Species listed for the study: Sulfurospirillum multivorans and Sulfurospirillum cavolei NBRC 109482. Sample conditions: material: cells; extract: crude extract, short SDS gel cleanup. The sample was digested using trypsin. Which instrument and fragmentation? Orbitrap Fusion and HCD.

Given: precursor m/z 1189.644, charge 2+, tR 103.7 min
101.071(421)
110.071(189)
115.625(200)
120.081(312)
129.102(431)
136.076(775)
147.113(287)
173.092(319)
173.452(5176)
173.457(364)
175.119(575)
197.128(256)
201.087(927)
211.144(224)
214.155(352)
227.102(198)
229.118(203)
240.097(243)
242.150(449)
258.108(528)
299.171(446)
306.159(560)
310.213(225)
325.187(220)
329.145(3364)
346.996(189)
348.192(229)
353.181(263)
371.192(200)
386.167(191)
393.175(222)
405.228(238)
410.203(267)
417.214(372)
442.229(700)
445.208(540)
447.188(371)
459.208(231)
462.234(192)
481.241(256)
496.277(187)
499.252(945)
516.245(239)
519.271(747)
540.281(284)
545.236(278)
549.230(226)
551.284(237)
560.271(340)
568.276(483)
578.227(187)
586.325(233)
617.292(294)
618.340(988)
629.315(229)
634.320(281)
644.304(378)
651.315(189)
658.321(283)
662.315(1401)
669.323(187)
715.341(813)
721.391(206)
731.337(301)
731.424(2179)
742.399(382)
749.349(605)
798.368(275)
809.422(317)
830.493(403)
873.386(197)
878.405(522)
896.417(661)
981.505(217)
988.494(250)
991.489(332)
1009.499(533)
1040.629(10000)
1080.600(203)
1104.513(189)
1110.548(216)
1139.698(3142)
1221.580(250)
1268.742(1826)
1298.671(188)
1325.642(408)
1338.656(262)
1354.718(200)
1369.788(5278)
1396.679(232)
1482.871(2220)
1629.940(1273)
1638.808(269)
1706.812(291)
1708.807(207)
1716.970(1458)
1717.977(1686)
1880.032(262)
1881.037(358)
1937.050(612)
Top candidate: AEQIGYSFITEVPLVIVNVMR, 99%
Modifications: none; Formula: C109H176N26O31S; Theoretical neutral mass: 2377.2716 Da; Intensity explained: 74%; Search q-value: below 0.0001; Stretches of unproven order: A1-E2, P13-L14
What each peak is: y9 (1040.629); y12 (1369.788); b3 (329.145); y10 (1139.698); y13 (1482.871); y6 (731.424); y11 (1268.742); y15 isotope (1717.977); y15 (1716.970); b6 (662.315); y14 (1629.940); y5 (618.340); b5 (499.252); b2 (201.087); Imm-Y (136.076); y4 (519.271); b4 (442.229); b8 (896.417); y17 (1937.050); b7 (749.349); y1 (175.119); y2 (306.159); b9 (1009.499); int EQ (258.108); b8-H2O (878.405); int QI (242.150); int QIG (299.171); Imm-Q (101.071); y7 (830.493); b6-H2O (644.304); y16 isotope (1881.037); int QI-CO (214.155); b9-H2O (991.489); a2 (173.092); Imm-F (120.081); b7-H2O (731.337); a6 (634.320); int EQI-H2O (353.181); b12 (1338.656); y16 (1880.032); int VP (197.128); b5-H2O (481.241); b11-H2O (1221.580); int EQ-H2O (240.097); y3 (405.228); int SFI (348.192); int VPL (310.213); int PL (211.144); a9 (981.505); b10 (1110.548); int EV (229.118); y19-H2O 2+ (1080.600); int EQI (371.192); int QIGY (462.234)